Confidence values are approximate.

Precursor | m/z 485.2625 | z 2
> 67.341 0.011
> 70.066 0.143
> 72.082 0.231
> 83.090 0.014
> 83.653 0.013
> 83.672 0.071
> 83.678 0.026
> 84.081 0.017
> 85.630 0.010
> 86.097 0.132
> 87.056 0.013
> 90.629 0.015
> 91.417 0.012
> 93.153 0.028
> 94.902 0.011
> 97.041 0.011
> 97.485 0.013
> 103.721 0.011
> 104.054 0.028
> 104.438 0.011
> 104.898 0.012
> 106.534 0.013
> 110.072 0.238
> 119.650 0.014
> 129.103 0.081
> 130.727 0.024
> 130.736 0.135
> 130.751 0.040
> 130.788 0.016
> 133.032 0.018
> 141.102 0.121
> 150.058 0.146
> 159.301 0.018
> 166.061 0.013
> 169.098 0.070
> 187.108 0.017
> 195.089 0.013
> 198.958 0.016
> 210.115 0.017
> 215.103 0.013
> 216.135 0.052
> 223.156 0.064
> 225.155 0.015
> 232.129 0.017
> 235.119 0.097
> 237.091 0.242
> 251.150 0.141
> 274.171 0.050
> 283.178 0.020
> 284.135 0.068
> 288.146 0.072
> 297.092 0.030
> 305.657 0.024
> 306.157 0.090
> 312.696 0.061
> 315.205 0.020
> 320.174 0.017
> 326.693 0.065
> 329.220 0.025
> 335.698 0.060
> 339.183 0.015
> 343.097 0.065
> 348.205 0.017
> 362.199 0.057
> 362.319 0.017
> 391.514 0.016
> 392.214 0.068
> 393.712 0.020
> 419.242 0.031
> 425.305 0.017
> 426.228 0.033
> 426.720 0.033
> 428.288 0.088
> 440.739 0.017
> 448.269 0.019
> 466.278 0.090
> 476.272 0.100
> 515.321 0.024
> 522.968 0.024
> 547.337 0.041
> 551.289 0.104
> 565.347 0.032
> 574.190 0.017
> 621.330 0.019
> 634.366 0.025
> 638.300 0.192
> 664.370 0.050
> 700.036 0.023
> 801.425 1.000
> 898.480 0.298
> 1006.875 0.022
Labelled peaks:
70.066,immonium P
72.082,immonium V
84.081,immonium K-NH3
86.097,immonium L/I
104.054,immonium M
110.072,immonium H
141.102,a2
150.058,y1
169.098,b2
187.108,int VS
216.135,int SK
223.156,int HL-CO
235.119,int PH
237.091,y2
251.150,int HL
288.146,b3-H2O
306.157,b3
315.205,int SKV
329.220,int LSK
348.205,int PHL
392.214,y7-H2O++
419.242,b4
428.288,int LSKV
440.739,y8-H2O++
466.278,int HLSK
551.289,y5
634.366,b6
664.370,y6
801.425,y7
898.480,y8
Suggested sequence: APHLSKVSM
How sure: 0.95
Not ruled out: none
Elemental formula: C42H72N12O12S; Intensity explained: 66%; Cleavages seen: 7 of 8; Protein: Rho GTPase-activating protein 18 (ARHGAP18, Q8N392); Residues: 583-591; Observed mass: 968.510 Da

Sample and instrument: Source organism: Homo sapiens. Protease digestion: not performed. Measured on Q Exactive HF.